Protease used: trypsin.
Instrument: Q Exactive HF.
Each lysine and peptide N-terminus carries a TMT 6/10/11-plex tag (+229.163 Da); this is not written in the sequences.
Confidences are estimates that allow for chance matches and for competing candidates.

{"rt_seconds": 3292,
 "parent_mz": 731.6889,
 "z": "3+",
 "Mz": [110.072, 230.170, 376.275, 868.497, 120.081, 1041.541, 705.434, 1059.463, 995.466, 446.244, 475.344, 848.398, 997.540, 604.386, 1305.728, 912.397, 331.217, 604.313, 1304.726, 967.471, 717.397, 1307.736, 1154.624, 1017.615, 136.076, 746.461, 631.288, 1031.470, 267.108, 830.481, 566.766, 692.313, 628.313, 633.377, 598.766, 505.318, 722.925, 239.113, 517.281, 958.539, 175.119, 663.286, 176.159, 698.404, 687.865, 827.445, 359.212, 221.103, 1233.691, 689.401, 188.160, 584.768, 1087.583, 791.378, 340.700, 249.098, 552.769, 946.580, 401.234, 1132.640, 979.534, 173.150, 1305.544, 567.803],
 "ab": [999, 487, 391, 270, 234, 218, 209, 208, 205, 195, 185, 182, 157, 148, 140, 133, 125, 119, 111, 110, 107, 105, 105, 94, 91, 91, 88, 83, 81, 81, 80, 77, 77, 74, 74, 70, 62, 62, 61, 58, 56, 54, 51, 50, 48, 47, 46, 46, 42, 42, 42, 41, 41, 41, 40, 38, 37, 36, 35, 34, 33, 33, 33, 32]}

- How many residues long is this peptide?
  A total of 14 residues.

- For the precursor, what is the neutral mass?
  That works out to 2192.045 Da: (m/z − 1.00728) × 3.

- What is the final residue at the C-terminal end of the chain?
  K, lysine.

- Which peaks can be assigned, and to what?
  110.072 -> imm. H, 230.170 -> intact tag, 376.275 -> y1, 868.497 -> y5, 120.081 -> imm. F, 705.434 -> y4, 1059.463 -> b7, 995.466 -> b7-CH4SO, 475.344 -> y2, 848.398 -> b6-CH4SO, 997.540 -> y6, 604.386 -> y3, 912.397 -> b6, 331.217 -> a1, 136.076 -> imm. Y, 1031.470 -> a7, 267.108 -> int(HE), 692.313 -> b4, 628.313 -> b4-CH4SO, 598.766 -> b8++, 239.113 -> int(HE-CO), 663.286 -> b9++, 359.212 -> b1, 791.378 -> b5-CH4SO, 249.098 -> int(HE-H2O), 979.534 -> y6-H2O, 567.803 -> y7++

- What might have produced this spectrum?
    EM[Oxidation]GEYGFHEYTEVK (0.99)

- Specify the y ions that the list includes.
  y1, y2, y3, y4, y5, y6 and y7.

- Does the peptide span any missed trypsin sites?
  None present.

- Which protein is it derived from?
  Aldehyde dehydrogenase 1A1 (ALDH1A1, P15437), residues 477 to 490.

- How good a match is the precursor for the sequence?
  Theory gives m/z 731.6907; the error is then -2.4 ppm.